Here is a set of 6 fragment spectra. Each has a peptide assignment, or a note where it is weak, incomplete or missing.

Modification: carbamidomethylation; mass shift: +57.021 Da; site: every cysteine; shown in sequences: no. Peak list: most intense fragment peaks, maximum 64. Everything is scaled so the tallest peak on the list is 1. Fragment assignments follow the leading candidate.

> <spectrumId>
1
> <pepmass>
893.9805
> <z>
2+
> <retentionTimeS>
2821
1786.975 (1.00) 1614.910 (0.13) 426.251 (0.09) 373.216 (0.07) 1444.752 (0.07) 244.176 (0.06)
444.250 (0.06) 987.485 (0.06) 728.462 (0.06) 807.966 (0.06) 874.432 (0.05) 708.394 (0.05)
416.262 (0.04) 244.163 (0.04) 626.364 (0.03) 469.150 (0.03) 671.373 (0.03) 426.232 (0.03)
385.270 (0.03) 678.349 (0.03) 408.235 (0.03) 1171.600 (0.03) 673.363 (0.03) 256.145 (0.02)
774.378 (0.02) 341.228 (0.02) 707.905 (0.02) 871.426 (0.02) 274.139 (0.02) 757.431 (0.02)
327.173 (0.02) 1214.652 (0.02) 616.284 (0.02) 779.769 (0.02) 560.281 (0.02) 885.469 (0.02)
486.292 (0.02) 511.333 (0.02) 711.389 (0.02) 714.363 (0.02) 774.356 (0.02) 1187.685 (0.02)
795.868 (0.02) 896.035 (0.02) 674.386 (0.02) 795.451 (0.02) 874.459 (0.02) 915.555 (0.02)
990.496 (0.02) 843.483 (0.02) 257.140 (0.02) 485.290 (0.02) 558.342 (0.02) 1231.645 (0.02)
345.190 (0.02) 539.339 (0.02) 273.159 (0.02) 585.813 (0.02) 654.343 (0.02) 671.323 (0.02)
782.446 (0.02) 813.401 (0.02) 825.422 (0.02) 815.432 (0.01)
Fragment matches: y2 = 244.163, b3 = 274.139, b4 = 373.216, b5-H2O = 426.232, b5 = 444.250, b11-NH3++ = 585.813, b7-NH3 = 654.343, b7 = 671.373, b12-H2O++ = 678.349, b13-NH3++ = 714.363, y6 = 728.462, y13++ = 757.431, b8-H2O = 813.401, y7 = 843.483, prec-NH3++ = 885.469, b13 = 1444.752, y14 = 1614.910, prec = 1786.975
Suggested sequence: TATVAINCLDKWAVPK (fairly high, 90%)
Mods: only the fixed ones
Formula: C80H131N21O23S
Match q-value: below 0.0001

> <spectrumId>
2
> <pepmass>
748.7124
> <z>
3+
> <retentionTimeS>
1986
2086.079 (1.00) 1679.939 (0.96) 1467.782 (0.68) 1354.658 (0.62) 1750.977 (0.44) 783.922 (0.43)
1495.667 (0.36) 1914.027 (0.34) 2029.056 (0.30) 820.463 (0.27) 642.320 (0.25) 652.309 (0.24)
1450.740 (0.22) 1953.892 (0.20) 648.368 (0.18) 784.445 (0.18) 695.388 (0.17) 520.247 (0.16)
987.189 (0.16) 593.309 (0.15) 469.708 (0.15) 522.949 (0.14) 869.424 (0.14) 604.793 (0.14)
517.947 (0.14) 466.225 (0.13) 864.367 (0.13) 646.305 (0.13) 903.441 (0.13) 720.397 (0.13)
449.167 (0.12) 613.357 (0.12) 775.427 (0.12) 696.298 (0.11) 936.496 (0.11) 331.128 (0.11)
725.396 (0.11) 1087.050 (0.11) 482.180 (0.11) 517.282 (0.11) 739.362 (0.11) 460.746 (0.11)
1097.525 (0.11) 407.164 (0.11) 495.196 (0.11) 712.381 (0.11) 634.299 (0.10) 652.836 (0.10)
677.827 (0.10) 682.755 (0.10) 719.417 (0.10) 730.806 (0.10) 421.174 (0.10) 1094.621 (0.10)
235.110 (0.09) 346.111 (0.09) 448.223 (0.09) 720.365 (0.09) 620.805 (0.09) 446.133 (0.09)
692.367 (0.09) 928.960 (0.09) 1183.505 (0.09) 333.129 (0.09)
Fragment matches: internal-YA = 235.110, b4 = 331.128, y11++ = 642.320, y12++ = 677.827, y13-H2O++ = 725.396, y14++ = 783.922, y7 = 820.463, y20++ = 1087.050, y12 = 1354.658, y13-NH3 = 1450.740, y13 = 1467.782, y15 = 1679.939, y16 = 1750.977, y17 = 1914.027, y18 = 2029.056, y19 = 2086.079
Suggested sequence: ASGDYAIVIAHNPDSDTTRIK (high, 99%)
Mods: none
Formula: C96H154N28O34
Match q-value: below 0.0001
Protein: Large ribosomal subunit protein uL2z (RPL8A, P46286)

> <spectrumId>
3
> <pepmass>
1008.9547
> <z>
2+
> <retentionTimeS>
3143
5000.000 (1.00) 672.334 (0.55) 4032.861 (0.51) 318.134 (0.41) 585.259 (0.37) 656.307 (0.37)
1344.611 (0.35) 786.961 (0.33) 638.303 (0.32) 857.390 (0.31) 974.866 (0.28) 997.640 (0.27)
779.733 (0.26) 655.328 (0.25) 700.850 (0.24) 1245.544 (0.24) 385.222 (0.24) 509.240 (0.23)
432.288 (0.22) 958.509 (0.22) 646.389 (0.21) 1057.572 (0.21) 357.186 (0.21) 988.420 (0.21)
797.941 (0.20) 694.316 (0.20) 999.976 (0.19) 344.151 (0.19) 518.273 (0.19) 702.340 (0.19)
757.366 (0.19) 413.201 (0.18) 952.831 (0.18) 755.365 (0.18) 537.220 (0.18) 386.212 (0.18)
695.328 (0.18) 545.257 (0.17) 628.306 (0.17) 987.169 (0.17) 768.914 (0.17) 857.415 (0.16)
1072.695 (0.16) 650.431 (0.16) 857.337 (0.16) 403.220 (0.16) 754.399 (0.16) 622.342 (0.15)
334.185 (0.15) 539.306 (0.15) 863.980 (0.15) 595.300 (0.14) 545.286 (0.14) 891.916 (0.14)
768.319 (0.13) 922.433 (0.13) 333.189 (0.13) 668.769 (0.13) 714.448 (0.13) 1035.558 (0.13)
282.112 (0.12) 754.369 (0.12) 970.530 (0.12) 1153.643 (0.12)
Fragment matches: b3 = 318.134, y3 = 333.189, b4-H2O = 413.201, b5 = 545.257, b6-NH3 = 585.259, y6 = 694.316, b8-H2O = 754.369, b8-NH3 = 755.365, y7 = 857.390, y16-H2O++ = 891.916, y8 = 988.420, y10 = 1245.544, y11 = 1344.611
Suggested sequence: DTTLNGAVEQMYTEMASR (fairly high, 90%)
Mods: none
Formula: C82H133N23O32S2
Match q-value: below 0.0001

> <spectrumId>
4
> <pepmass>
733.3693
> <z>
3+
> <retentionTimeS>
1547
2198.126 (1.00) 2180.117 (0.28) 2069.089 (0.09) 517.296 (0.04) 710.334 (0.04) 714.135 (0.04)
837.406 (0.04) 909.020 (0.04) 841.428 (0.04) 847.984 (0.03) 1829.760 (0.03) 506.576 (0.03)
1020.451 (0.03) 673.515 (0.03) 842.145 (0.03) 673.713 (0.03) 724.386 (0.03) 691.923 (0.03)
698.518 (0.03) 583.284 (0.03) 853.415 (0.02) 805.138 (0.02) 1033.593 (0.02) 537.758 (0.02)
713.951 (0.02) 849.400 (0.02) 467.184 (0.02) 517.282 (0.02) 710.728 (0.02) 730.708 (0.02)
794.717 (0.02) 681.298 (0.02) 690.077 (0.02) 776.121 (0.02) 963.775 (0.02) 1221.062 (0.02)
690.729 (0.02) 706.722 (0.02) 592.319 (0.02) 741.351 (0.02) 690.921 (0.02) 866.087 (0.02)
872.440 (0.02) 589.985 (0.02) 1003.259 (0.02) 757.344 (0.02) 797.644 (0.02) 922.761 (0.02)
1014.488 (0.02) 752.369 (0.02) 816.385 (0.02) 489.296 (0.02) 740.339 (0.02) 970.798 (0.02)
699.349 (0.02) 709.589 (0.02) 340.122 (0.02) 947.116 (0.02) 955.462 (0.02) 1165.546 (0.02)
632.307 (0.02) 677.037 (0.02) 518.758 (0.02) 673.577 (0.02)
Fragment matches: y9++ = 517.296, b8++ = 518.758, b6 = 752.369, y9 = 1033.593, b9 = 1165.546, y17 = 2069.089, prec = 2198.126
Suggested sequence: EHDIEKHFEPYGKVTNVR (low, 60%)

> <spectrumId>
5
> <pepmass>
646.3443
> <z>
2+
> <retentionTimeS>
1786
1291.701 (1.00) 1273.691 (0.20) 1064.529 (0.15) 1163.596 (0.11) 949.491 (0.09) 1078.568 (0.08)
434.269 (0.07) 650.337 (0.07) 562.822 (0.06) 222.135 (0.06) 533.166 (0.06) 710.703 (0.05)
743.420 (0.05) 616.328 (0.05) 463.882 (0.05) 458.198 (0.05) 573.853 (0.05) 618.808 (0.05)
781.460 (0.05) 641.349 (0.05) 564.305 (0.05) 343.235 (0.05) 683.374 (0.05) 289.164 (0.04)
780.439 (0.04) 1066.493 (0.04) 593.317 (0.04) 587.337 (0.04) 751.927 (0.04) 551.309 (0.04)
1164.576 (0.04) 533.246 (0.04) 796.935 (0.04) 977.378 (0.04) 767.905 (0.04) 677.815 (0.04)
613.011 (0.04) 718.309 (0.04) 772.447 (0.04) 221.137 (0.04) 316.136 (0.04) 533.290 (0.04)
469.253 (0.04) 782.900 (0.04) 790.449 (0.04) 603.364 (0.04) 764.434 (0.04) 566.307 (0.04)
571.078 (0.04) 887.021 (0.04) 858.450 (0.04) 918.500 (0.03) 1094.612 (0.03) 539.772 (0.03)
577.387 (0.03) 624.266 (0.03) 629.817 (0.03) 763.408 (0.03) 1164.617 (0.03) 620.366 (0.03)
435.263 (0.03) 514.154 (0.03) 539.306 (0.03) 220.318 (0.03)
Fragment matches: y5 = 650.337, b6 = 743.420, y6 = 763.408, b7 = 858.450, y7 = 949.491, y8 = 1064.529, y9 = 1163.596, prec = 1291.701
Suggested sequence: KVDWLTDKMR (fairly high, 90%)
Mods: none
Formula: C57H94N16O16S
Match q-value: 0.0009

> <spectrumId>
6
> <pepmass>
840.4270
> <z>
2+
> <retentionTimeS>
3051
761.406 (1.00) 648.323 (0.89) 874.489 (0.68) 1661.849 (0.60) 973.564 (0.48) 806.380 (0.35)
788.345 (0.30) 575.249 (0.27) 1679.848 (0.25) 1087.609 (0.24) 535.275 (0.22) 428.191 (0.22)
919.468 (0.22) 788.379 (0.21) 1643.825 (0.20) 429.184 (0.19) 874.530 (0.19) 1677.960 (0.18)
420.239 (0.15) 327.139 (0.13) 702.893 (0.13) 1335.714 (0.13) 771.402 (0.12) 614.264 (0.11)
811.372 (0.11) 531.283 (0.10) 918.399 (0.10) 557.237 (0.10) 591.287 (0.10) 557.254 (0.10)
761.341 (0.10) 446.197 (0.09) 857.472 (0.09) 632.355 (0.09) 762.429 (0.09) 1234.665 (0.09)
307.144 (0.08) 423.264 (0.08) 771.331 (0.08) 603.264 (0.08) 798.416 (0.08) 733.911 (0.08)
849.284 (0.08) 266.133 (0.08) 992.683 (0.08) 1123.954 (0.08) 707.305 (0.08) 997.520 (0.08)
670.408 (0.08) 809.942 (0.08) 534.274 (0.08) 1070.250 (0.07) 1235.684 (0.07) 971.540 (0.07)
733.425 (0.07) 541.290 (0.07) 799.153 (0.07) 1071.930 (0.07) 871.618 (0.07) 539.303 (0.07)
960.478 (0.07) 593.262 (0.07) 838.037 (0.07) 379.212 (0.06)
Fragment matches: y2 = 307.144, b3-H2O = 327.139, y3 = 420.239, b4 = 446.197, y4 = 534.274, b5-H2O = 575.249, b5 = 593.262, y5 = 648.323, b6 = 707.305, y6 = 761.406, b7-H2O = 788.345, b7 = 806.380, y7-NH3 = 857.472, y7 = 874.489, b8 = 919.468, y8 = 973.564, y9 = 1087.609, y10 = 1234.665, y11 = 1335.714
Suggested sequence: NTETFNVLINNLCK (high, 99%)
Mods: only the fixed ones
Formula: C72H118N20O24S
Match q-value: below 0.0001

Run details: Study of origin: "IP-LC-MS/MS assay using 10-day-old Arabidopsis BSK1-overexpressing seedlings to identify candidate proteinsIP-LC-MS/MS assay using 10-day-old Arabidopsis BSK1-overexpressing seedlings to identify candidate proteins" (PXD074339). Origin (species): Arabidopsis thaliana. Experimental condition: material: seedlings; time: 10 days; extract: anti-GFP immunoprecipitation. For digestion, trypsin was used. Spectra were recorded on timsTOF Pro using CID fragmentation.